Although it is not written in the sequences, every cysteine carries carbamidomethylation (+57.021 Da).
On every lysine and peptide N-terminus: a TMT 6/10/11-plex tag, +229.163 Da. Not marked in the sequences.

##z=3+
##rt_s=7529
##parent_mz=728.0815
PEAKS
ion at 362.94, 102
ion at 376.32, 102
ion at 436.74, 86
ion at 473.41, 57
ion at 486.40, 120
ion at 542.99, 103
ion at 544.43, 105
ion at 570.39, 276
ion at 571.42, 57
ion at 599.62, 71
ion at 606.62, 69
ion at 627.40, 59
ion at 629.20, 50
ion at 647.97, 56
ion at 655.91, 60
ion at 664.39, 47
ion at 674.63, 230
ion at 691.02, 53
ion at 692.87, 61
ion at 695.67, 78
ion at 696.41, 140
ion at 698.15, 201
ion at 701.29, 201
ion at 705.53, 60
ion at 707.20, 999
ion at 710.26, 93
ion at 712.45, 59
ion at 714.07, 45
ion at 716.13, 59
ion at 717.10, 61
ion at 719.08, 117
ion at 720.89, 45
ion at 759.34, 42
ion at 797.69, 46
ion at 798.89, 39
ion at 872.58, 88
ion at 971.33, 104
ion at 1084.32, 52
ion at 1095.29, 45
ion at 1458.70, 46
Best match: SQDAQLVLLNM[+15.9949]PGPPK
Probability: 99%
Competing matches: none close
Modified residues: oxidation on M11; Theoretical neutral mass: 2181.2233 Da; Mass error: -0.3 ppm; Intensity explained: 35%; Cleavages seen: 10 of 15; From protein: Solute carrier family 12 member 7 (SLC12A7, Q9Y666); Taxon: Homo sapiens; Neutral mass: 2181.223 Da; Residues the ladder does not order: S1-Q5, N10-M11
Ions assigned: y5++ (362.94); y1 (376.32); b6++ or y6++ (436.74); y2 (473.41); b7++ (486.40); b8++ (542.99); y3 (570.39); y3 13C (571.42); b9++ (599.62); y9++ (606.62); y4 (627.40); y10++ (655.91); y11++ (712.45); b11-H2O++ (720.89); b5 (759.34); b6 (872.58); b7 (971.33); b11 (1458.70)

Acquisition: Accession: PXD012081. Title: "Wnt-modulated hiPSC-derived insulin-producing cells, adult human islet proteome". Origin (species): Homo sapiens. Sample conditions: run type: fraction series; material: hiPSC-derived pancreatic endocrine cells and adult pancreatic islets (mixed in TMT pool); extract: basic pH reversed-phase peptide fraction. Enzyme: trypsin. Recorded with CID fragmentation (instrument: Orbitrap Fusion). Low-resolution MS/MS; allow 0.5 m/z on fragment masses.